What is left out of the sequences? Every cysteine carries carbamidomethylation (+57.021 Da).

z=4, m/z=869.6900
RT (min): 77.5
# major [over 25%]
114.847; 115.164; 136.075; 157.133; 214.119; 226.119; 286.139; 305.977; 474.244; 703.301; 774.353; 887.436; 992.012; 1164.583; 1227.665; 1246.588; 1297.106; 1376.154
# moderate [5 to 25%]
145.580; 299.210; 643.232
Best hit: AAAIGIDLGTTYSCVGVFQ(deam)HGKVEIIANDQGNR (40%); or AAAIGIDLGTTYSCVGVFQHGKVEIIANDQGNR isolated at M+1 (40%)
Neutral mass: 3474.731 Da
Annotation, taking the likeliest candidate: 136.075 is imm. Y | 214.119 is b3 | 286.139 is GID internal | 474.244 is y4 | 703.301 is y6 | 774.353 is y7 | 887.436 is y8 | 992.012 is y18^2+ | 1246.588 is y22^2+ | 1297.106 is y23^2+ | 1376.154 is y25^2+

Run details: The sample was taken from Homo sapiens. Sample conditions: run type: fraction series; material: kidney cortex biopsy, pooled; fraction: gel slice 10. Proteolytic enzyme: trypsin. For these measurements the instrument was Q Exactive HF.